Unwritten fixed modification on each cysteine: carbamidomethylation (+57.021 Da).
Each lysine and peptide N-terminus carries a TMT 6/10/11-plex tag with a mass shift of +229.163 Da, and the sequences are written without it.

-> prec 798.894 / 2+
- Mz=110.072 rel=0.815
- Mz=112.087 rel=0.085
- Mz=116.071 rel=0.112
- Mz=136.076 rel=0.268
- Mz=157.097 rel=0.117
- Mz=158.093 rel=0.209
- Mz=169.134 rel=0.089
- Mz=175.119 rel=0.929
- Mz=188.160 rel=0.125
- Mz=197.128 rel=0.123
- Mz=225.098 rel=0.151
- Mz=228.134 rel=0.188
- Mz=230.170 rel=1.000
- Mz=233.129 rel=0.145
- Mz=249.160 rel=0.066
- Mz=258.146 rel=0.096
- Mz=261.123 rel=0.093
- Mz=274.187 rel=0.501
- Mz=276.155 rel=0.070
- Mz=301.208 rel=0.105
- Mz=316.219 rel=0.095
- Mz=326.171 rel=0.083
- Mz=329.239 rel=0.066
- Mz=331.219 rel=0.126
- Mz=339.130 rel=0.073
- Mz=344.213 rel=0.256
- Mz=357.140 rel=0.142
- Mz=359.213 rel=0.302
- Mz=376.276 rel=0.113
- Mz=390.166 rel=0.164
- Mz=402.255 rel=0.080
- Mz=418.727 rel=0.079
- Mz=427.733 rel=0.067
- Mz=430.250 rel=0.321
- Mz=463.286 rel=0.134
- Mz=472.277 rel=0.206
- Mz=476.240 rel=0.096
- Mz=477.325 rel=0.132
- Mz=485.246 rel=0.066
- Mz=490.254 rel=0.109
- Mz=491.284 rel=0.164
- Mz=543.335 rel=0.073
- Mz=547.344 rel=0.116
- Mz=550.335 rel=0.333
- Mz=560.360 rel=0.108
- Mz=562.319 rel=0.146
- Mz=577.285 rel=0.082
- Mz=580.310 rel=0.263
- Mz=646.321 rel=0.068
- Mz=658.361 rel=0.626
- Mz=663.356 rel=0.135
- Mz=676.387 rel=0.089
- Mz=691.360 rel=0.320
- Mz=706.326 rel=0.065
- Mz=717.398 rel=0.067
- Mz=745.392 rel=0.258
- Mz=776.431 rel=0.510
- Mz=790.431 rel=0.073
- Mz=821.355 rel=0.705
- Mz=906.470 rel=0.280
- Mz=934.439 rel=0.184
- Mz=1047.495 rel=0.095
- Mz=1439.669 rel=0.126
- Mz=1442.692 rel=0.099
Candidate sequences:
#1 EMSEDLPYEVR, very strong, 99%
Matched intensity: 42% | From protein: Aspartoacylase (Aspa, Q8R3P0) | Position in protein: 80-90 | Residues the ladder does not order: P7-E9
Peak labels: 175.12 (y1), 274.19 (y2), 776.43 (y6), 359.21 (b1), 490.25 (b2), 577.29 (b3), 706.33 (b4), 821.36 (b5), 934.44 (b6), 158.09 (y1-NH3), 646.32 (y5-NH3), 331.22 (a1), 326.17 (DLP internal), 390.17 (PYE internal), 112.09 (imm. R-NH3), 136.08 (imm. Y), 230.17 (intact tag)

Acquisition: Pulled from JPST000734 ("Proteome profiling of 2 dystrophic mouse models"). The origin of the sample is Mus musculus. The sample: strain: C57BL/6 background; material: tibialis anterior muscle; health: mixed: healthy and Duchenne muscular dystrophy models; multiplexed genotypes: wild type, mdx, mdx52 (3 mice each); fraction: IEF fraction 15. Proteolysis was carried out with trypsin. Data were collected with HCD fragmentation on Q Exactive.